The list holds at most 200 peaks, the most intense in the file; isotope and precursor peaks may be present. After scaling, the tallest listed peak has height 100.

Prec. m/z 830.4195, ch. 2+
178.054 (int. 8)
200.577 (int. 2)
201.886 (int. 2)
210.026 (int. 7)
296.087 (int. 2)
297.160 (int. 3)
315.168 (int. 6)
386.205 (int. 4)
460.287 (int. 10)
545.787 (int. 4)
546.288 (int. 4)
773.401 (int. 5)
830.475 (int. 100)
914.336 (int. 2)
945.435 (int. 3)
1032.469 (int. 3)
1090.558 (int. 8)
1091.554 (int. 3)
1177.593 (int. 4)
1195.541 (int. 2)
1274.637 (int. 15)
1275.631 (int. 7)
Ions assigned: {"546.288": "y5", "1090.558": "y10", "545.787": "y10++", "1177.593": "y11 +S", "1274.637": "y12 +P", "315.168": "b3 +LSN", "386.205": "b4 +A", "297.160": "b3-H2O", "1091.554": "y10 iso1", "1275.631": "y12 iso1"}
Possible identities:
#1 LSNAPSPGYNIEQAAK (0.90)
Monoisotopic mass: 1658.8264 Da; Error: -1.2 ppm; Intensity explained: 29%; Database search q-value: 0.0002; Neutral mass: 1658.824 Da

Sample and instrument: Proteins were proteolysed with trypsin. Fragmentation: HCD; instrument: Q Exactive.